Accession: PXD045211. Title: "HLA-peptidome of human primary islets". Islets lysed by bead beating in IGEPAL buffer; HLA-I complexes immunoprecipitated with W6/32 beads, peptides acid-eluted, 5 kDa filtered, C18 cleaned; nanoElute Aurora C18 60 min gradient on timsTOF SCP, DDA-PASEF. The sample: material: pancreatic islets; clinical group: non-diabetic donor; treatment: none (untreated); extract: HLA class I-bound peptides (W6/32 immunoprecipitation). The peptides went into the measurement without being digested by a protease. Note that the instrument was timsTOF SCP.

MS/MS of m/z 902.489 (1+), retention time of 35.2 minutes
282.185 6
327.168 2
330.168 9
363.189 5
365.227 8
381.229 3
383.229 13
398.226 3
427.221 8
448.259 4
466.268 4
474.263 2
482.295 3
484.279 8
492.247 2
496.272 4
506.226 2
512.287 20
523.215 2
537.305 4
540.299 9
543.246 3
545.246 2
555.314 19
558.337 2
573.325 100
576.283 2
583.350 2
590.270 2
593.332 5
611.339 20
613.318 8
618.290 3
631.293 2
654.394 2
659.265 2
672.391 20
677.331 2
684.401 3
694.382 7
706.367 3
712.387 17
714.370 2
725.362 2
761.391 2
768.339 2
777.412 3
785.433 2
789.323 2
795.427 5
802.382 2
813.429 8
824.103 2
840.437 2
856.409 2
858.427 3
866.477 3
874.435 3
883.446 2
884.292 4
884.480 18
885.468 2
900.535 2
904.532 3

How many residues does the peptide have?
9 residues long.

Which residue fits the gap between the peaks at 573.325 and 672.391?
The peaks are 99.066 apart, matching valine (V) with residue mass 99.068.

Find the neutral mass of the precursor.
M = (m/z − 1.00728) × 1 = 901.482 Da.

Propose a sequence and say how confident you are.
TEVPIATTA, probability 0.99

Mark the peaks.
573.325 (y6); 672.391 (y7); 611.339 (b6); 555.314 (y6-H2O); 884.480 (parent-H2O); 712.387 (b7); 383.229 (PIAT internal); 540.299 (b5); 330.168 (b3); 813.429 (b8); 484.279 (PIATT internal); 427.221 (b4); 694.382 (b7-H2O); 282.185 (PIA internal); 795.427 (b8-H2O); 593.332 (b6-H2O); 363.189 (y4); 684.401 (a7); 785.433 (a8); 583.350 (a6); 885.468 (parent-NH3); 654.394 (y7-H2O)

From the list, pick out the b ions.
b3, b4, b5, b6, b7 and b8.

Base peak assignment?
The signal at m/z 573.325 is annotated y6: the last 6 residues (PIATTA), charge 1+.

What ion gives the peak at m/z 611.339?
The peak at m/z 611.339 is b6: the first 6 residues (TEVPIA), charge 1+.

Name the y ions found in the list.
y4, y6 and y7.